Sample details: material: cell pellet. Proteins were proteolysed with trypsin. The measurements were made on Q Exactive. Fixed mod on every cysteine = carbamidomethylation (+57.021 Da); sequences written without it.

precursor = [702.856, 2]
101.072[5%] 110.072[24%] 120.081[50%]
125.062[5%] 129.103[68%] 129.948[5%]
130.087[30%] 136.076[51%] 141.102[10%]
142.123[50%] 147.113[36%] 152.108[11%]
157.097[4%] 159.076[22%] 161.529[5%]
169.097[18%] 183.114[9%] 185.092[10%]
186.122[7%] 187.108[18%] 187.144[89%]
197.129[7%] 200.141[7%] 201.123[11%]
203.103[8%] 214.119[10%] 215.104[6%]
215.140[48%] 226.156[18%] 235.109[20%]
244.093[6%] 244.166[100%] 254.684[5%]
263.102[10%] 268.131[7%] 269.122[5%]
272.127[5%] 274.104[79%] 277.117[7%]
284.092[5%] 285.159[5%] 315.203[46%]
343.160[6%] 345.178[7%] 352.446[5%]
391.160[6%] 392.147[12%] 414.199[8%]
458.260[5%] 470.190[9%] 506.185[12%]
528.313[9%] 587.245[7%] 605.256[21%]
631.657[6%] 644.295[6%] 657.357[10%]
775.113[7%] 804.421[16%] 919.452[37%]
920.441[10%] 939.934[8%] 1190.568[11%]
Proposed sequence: ITGDVDFENVAPK
Match probability: 0.99
Elemental formula: C62H97N15O22 | Monoisotopic mass: 1403.6933 Da | Intensity explained: 72% | Bond coverage: 8 of 12 | Protein: Bifunctional protein FolD (folD, A0A0B7GUD2) | Protein positions: 246-258 | Observed mass: 1403.697 Da
Peak annotations:
101.072[5%](?) 110.072[24%](?) 120.081[50%](imm. F)
125.062[5%](?) 129.103[68%](y1-H2O) 129.948[5%](?)
130.087[30%](y1-NH3) 136.076[51%](?) 141.102[10%](internal AP-CO)
142.123[50%](?) 147.113[36%](y1) 152.108[11%](?)
157.097[4%](?) 159.076[22%](internal TG) 161.529[5%](?)
169.097[18%](internal AP) 183.114[9%](?) 185.092[10%](?)
186.122[7%](internal NV-CO) 187.108[18%](internal DV-CO) 187.144[89%](a2)
197.129[7%](b2-H2O) 200.141[7%](?) 201.123[11%](?)
203.103[8%](?) 214.119[10%](internal NV) 215.104[6%](internal DV)
215.140[48%](b2) 226.156[18%](y2-H2O) 235.109[20%](internal DF-CO)
244.093[6%](internal EN) 244.166[100%](y2) 254.684[5%](?)
263.102[10%](internal DF) 268.131[7%](?) 269.122[5%](?)
272.127[5%](?) 274.104[79%](internal TGD) 277.117[7%](internal FE)
284.092[5%](?) 285.159[5%](?) 315.203[46%](y3)
343.160[6%](internal ENV) 345.178[7%](?) 352.446[5%](?)
391.160[6%](internal FEN) 392.147[12%](internal DFE) 414.199[8%](internal ENVA)
458.260[5%](?) 470.190[9%](?) 506.185[12%](internal DFEN)
528.313[9%](y5) 587.245[7%](?) 605.256[21%](?)
631.657[6%](?) 644.295[6%](?) 657.357[10%](y6)
775.113[7%](?) 804.421[16%](y7) 919.452[37%](y8)
920.441[10%](?) 939.934[8%](?) 1190.568[11%](y11)